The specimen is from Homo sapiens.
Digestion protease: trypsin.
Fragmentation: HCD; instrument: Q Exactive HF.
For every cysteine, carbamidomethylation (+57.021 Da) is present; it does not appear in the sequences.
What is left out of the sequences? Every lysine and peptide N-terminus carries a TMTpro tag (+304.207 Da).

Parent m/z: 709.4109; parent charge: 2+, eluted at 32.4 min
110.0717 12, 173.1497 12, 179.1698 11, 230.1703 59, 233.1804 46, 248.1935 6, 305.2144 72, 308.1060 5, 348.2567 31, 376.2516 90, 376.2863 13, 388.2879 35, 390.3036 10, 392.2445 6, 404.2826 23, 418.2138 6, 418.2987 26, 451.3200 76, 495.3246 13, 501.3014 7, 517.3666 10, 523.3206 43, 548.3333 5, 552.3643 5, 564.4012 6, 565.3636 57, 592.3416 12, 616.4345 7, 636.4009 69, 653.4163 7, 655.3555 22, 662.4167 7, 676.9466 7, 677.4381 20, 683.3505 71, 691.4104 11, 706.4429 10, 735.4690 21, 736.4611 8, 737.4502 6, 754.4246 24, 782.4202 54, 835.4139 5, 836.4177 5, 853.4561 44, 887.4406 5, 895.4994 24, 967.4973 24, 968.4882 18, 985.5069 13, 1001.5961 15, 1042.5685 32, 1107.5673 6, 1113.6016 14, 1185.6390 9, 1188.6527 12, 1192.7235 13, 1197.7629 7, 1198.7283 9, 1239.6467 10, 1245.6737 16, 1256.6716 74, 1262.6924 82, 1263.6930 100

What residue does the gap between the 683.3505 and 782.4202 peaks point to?
Measured gap 99.0697 versus residue mass 99.0684: a match to valine (V).

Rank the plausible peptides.
#1 AFCVANK, secure

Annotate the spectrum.
- 376.2516: b(1)
- 451.3200: y(1)
- 305.2144: cleaved tag
- 683.3505: b(3)
- 636.4009: y(3)
- 565.3636: y(2)
- 782.4202: b(4)
- 853.4561: b(5)
- 523.3206: b(2)
- 1042.5685: y(6)
- 348.2567: a(1)
- 895.4994: y(5)
- 967.4973: b(6)
- 754.4246: a(4)
- 655.3555: a(3)
- 735.4690: y(4)
- 495.3246: a(2)
- 308.1060: internal-FC
- 548.3333: y(2)-17

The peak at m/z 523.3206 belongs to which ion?
m/z 523.3206 corresponds to b(2), i.e. the first 2 residues (AF), charge 1+.